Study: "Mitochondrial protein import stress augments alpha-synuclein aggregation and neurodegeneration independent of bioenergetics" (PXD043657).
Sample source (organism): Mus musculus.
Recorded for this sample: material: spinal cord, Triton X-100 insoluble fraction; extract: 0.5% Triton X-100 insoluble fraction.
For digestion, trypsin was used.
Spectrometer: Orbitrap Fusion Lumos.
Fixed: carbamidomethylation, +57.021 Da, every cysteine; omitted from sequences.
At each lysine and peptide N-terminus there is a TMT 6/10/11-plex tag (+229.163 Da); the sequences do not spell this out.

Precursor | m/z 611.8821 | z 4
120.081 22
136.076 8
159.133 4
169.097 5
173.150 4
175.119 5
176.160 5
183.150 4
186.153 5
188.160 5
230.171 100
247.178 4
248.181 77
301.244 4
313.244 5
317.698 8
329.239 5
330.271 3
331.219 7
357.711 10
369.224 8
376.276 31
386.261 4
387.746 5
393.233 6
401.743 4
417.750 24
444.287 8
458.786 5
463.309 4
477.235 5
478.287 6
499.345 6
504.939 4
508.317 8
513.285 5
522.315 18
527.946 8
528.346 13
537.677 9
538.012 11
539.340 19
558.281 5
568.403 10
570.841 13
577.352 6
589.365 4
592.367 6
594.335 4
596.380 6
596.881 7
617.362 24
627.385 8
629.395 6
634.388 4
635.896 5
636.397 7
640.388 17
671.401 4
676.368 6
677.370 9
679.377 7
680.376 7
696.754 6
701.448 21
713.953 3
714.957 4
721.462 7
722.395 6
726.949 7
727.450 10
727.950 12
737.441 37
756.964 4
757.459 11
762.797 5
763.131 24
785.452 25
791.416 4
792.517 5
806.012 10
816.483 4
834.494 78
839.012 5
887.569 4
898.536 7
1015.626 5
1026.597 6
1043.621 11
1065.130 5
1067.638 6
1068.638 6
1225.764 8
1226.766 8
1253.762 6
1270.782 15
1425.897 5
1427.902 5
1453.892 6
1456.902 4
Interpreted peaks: y(1) +K 376.276, y(2) +Y 539.340, y(3) +T 640.388, y(4) +P 737.441, y(4)++ 369.224, y(5) +P 834.494, y(5)++ 417.750, y(6)++ +K 596.380, y(8)++ +PL 701.448, b(1) +T 331.219, b(2) +F 478.287, b(3) +R 634.388, b(3)++ 317.698, b(5)++ +PA 401.743, b(7) +IQ 1043.621, b(7)++ 522.315, b(8)++ +P 570.841, b(9) +L 1253.762, b(9)++ 627.385, b(10)++ +K 806.012, b(10)+++ 537.677, y(5)-H2O 816.483, y(9)-NH3++ 756.964, b(3)-NH3 617.362, b(4)-NH3++ 357.711, b(5)-NH3 785.452, b(5)-NH3++ 393.233, b(6)-NH3 898.536, b(7)-NH3 1026.597, a(7) 1015.626, a(9) 1225.764, internal PA 169.097, internal PLK 568.403, immonium F 120.081, immonium Y 136.076, whole tag 230.171, b(10)+++ iso1 538.012, y(6)++ iso1 596.881, a(9) iso1 1226.766
Candidate: TFRPAIQPLKPPTYK (confidence 0.99)
Modifications: only the fixed ones; Precursor mass error: +2.8 ppm; Intensity explained: 58%; Bond coverage: 12 of 14; Source protein: Small ribosomal subunit protein mS22 (Mrps22, Q9CXW2); Species: Mus musculus; Measured neutral mass: 2443.499 Da; Residues whose order the peaks leave open: P4-A5, I6-Q7